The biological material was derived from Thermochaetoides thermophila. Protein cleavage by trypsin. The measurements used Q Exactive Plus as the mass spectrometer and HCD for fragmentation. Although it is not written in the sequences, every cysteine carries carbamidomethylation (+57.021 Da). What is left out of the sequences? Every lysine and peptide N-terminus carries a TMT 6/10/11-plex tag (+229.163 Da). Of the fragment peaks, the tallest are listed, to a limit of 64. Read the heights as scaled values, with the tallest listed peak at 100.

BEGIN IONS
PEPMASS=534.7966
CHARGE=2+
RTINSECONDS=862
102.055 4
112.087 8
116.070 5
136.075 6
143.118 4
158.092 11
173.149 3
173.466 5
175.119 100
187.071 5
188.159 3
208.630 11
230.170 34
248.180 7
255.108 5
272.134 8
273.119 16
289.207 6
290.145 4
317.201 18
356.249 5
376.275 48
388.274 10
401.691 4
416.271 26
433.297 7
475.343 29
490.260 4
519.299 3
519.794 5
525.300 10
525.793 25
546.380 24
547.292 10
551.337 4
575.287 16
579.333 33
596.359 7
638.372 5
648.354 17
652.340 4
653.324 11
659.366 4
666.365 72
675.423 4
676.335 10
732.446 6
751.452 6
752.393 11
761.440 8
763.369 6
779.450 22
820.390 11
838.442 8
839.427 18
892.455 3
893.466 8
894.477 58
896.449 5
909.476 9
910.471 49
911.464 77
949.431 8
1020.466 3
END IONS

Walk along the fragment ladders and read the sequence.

The precursor ion (m/z 534.7966, charge 2+) has a neutral mass of 1067.579 Da.

y ladder from the C-terminus, baseline water + proton = 19.018:
y1 175.119: +156.101 = R
y2 290.145: +115.026 = a gap consistent with D
y4 490.260: +200.115 = a gap that could be L/I + S, or T + V
y5 653.324: +163.064 = Y
y6 752.393: +99.069 = V
Step from the final y ion to the whole peptide (MH+): 316.19 = S with the terminal +229.16

b ladder, read from the N-terminal end, beginning with a proton (1.007):
b1 317.201: +316.194 = S with the terminal +229.16
b2 416.271: +99.070 = V
b3 579.333: +163.062 = Y
b4 666.365: +87.032 = S
b5 779.450: +113.085 = L/I
b6 894.477: +115.027 = a gap consistent with D
Gap between the last b ion and the whole peptide (MH+, less water): 156.10 = R

So far the sequence reads SVYSL[115.027]R, with masses in place of the unread parts. I and L are not distinguished.

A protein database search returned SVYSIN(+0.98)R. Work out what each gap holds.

N(+0.98) accounts for the 115.027 gap (calc. 115.027).
Peptide mass: 1067.581 Da (calculated).

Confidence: very high
Fragment ions:
mz,ion
175.119,y1
290.145,y2
490.260,y4
653.324,y5
752.393,y6
317.201,b1
416.271,b2
579.333,b3
666.365,b4
779.450,b5
894.477,b6
158.092,y1-17
272.134,y2-18
273.119,y2-17
648.354,b4-18
761.440,b5-18
289.207,a1
388.274,a2
551.337,a3
638.372,a4
751.452,a5
525.793,precursor-18^2
112.087,immonium R-17
136.075,immonium Y
230.170,tag ion